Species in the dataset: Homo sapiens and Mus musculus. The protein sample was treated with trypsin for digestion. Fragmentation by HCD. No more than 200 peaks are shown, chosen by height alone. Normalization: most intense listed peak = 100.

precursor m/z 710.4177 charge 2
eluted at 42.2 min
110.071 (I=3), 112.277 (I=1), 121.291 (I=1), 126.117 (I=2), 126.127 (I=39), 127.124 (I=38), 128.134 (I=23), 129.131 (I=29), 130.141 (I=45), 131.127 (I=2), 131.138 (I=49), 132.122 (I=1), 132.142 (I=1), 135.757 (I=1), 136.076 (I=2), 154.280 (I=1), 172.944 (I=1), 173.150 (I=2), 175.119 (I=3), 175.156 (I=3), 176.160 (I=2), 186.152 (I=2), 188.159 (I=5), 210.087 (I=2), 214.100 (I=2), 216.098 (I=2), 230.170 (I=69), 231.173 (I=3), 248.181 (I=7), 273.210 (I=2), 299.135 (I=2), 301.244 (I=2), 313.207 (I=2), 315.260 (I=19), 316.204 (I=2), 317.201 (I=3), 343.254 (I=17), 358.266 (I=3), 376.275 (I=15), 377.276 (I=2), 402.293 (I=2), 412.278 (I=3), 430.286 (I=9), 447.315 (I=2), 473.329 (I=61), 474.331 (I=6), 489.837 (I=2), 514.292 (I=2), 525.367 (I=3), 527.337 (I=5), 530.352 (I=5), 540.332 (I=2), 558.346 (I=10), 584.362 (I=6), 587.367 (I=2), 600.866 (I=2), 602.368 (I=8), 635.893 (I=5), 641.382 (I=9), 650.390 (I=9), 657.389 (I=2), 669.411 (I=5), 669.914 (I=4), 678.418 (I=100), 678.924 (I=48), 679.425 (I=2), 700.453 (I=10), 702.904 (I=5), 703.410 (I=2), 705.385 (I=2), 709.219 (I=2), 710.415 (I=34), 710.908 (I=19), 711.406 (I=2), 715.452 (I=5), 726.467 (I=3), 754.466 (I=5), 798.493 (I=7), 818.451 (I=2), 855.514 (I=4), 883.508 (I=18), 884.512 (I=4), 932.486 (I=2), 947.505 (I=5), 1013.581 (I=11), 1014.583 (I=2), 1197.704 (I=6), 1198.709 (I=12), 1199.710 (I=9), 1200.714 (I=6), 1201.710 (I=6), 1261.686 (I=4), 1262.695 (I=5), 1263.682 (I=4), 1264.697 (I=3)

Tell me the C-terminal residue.
Lysine, i.e. K.

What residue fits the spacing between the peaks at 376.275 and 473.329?
Here the gap is 97.054, a match for proline (P) with its residue mass of 97.053.

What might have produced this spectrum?
[+229.1629]-ISQM[+15.9949]IEPK[+229.1629] (firm, 99%)

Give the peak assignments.
reporter ion (126.117); reporter ion (126.127); reporter ion (127.124); reporter ion (128.134); reporter ion (129.131); reporter ion (130.141); reporter ion (131.138); reporter ion isotope (132.142); cleaved tag (230.170); cleaved tag isotope (231.173); a1 (315.260); b1 (343.254); y1-H2O (358.266); y1 (376.275); y1 isotope (377.276); a2 (402.293); b2-H2O (412.278); b2 (430.286); y2 (473.329); y2 isotope (474.331); a3 (530.352); b3-H2O (540.332); b3 (558.346); y3-H2O (584.362); y3 (602.368); b4-CH4SO (641.382); precursor-CH4SO++ (678.418); precursor-CH4SO++ isotope (678.924); precursor-CH4SO++ 2nd isotope (679.425); b4 (705.385); precursor++ (710.415); y4 (715.452); b5-CH4SO (754.466); y5-CH4SO (798.493); b6-CH4SO (883.508); b6-CH4SO isotope (884.512); b6 (947.505); y7-CH4SO (1013.581); y7-CH4SO isotope (1014.583)